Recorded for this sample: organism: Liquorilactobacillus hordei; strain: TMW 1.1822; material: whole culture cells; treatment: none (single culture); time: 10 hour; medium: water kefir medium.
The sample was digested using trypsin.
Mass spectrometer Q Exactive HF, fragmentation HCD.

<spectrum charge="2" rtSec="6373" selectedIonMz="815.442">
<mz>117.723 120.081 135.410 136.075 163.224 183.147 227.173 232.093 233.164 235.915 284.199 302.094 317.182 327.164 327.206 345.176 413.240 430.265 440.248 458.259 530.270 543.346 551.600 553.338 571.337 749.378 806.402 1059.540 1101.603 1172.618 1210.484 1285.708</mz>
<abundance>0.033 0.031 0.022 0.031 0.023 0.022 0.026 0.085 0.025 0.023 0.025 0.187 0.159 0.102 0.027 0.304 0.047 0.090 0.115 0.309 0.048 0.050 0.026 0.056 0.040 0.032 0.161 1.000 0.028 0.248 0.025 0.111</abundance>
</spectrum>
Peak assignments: 749.378: y7+ | 806.402: y8+ | 1059.540: y11+ | 530.270: y11++ | 1172.618: y12+ | 1285.708: y13+ | 232.093: b3+ | 345.176: b4+ | 458.259: b5+ | 571.337: b6+ | 327.164: b4-H2O+ | 440.248: b5-H2O+ | 553.338: b6-H2O+ | 317.182: a4+ | 430.265: a5+ | 543.346: a6+ | 227.173: LI internal | 120.081: imm(F)
Potential peptides:
1. SSGLILPGVGAFGPAMR: 90%
PTMs: none | Formula: C73H120N20O20S | Calculated mass: 1628.8708 Da | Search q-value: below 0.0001 | From protein: Imidazole glycerol phosphate synthase subunit HisH (hisH, A0A3Q8CA57) | Protein's organism: Liquorilactobacillus hordei | Order not fixed by the main ion series: S1-G3, P7-V9, A11-R17